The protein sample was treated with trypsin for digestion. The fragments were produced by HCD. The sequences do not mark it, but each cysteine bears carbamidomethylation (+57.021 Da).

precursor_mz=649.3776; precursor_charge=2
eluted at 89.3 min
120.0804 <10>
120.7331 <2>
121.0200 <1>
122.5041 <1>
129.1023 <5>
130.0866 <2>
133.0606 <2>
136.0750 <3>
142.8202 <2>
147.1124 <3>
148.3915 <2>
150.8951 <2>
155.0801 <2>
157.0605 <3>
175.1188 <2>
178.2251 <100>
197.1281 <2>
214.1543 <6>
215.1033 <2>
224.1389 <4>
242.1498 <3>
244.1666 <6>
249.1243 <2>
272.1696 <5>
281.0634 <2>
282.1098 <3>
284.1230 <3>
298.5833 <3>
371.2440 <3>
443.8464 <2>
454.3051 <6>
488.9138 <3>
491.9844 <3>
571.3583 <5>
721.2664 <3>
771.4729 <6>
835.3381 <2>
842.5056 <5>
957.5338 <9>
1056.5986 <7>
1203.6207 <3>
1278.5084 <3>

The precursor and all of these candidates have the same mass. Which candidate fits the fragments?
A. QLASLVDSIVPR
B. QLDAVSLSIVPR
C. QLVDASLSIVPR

Answer: C
Totals of matched b and y ions: 6 for A, 7 for B and 9 for C.

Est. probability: 99%
Fragment assignments: {"y1": 175.1188, "y2": 272.1696, "y3": 371.2440, "y5": 571.3583, "y7": 771.4729, "y8": 842.5056, "y9": 957.5338, "y10": 1056.5986, "b2": 242.1498, "b2-H2O": 224.1389, "a2": 214.1543}